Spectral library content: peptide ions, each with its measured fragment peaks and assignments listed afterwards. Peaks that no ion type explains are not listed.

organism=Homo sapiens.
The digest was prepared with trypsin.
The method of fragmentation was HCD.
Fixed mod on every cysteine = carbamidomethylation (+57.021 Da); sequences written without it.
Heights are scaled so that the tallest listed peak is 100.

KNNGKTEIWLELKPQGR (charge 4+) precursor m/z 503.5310
159.092 = 18 [imm W]
175.119 = 4 [y1]
203.103 = 3 [TE-CO internal]
215.139 = 5 [EI-CO internal]
226.119 = 4 [b2-NH3]
229.093 = 2 [NN internal]
229.130 = 18 [y4 2+]
231.098 = 6 [TE internal]
232.140 = 3 [y2]
242.186 = 7 [LK internal]
243.132 = 6 [EI internal]
272.176 = 11 [IW-CO internal]
283.141 = 4 [PQG internal]
293.177 = 4 [y5 2+]
300.171 = 11 [IW internal]
349.719 = 8 [y6 2+]
360.201 = 5 [y3]
378.190 = 3 [b7-NH3 2+]
386.702 = 4 [b7 2+]
397.183 = 2 [b4-NH3]
405.235 = 10 [y7-H2O 2+]
414.245 = 7 [y7 2+]
434.731 = 2 [b8-NH3 2+]
439.243 = 3 [y4-H2O]
440.224 = 3 [y4-NH3]
443.242 = 3 [b8 2+]
457.252 = 100 [y4]
470.783 = 25 [y8 2+]
499.029 = 3 [prec-H2O 4+]
499.277 = 24 [prec-NH3 4+]
499.527 = 20 [prec-NH3 4+ M+1]
525.278 = 3 [b5-NH3]
527.775 = 3 [b9-NH3 2+]
530.261 = 2 [TEIW internal]
536.280 = 3 [b9 2+]
542.303 = 11 [b5]
555.311 = 4 [y9-NH3 2+]
563.823 = 26 [y9 2+]
584.317 = 3 [b10-NH3 2+]
585.348 = 14 [y5]
590.331 = 3 [y15 3+]
592.824 = 4 [b10 2+]
620.365 = 10 [y10 2+]
628.343 = 10 [y16 3+]
643.347 = 4 [b6]
648.836 = 3 [b11-NH3 2+]
657.345 = 5 [b11 2+]
684.887 = 4 [y11 2+]
685.386 = 4 [y11 2+ M+1]
698.432 = 13 [y6]
705.374 = 2 [b12-NH3 2+]
713.889 = 2 [b12 2+]
735.408 = 7 [y12 2+]
754.384 = 2 [b7-H2O]
755.374 = 3 [b7-NH3]
772.391 = 5 [b7]
827.473 = 14 [y7]
868.455 = 4 [b8-NH3]
885.479 = 6 [b8]
940.561 = 6 [y8]
1071.560 = 2 [b9]
How sure: 98%

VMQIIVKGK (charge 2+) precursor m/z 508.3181
129.102 = 41 [y1-H2O]
130.086 = 6 [y1-NH3]
147.113 = 11 [y1]
186.124 = 5 [y2-H2O]
187.108 = 2 [y2-NH3]
203.121 = 100 [a2]
204.137 = 14 [y2]
213.161 = 2 [IV internal]
214.154 = 9 [QI-CO internal]
227.175 = 5 [II internal]
228.171 = 13 [VK internal]
231.116 = 32 [b2]
242.150 = 9 [QI internal]
260.107 = 25 [MQ internal]
272.694 = 2 [y5 2+]
314.219 = 9 [y3-H2O]
326.243 = 5 [IIV internal]
332.229 = 32 [y3]
355.234 = 11 [QII internal]
359.175 = 43 [b3]
373.189 = 7 [MQI internal]
384.755 = 46 [y7-NH3 2+]
393.266 = 11 [y7 2+]
413.287 = 2 [y4-H2O]
431.297 = 36 [y4]
444.262 = 2 [a4]
454.305 = 6 [QIIV internal]
458.786 = 35 [y8 2+]
472.259 = 11 [b4]
486.273 = 4 [MQII internal]
544.383 = 60 [y5]
585.345 = 8 [b5]
657.466 = 72 [y6]
768.501 = 38 [y7-NH3]
785.524 = 76 [y7]
916.569 = 19 [y8]
How sure: 99%

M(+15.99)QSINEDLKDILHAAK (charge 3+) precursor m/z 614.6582
101.072 = 25 [imm Q]
110.073 = 41 [imm H]
129.104 = 100 [y1-H2O]
130.088 = 34 [y1-NH3]
147.115 = 26 [y1]
200.142 = 12 [y2-H2O]
201.126 = 45 [y2-NH3]
212.105 = 12 [b2-CH4SO]
218.152 = 8 [y2]
259.079 = 9 [b2-NH3]
276.105 = 13 [b2]
289.190 = 21 [y3]
322.188 = 8 [LHA internal]
426.251 = 24 [y4]
504.818 = 12 [y9 2+]
539.335 = 12 [y5]
652.415 = 12 [y6]
675.358 = 10 [y12-NH3 2+]
683.885 = 11 [y12 2+]
740.418 = 11 [y13 2+]
767.445 = 38 [y7]
775.424 = 12 [y14-NH3 2+]
783.938 = 29 [y14 2+]
How sure: 99%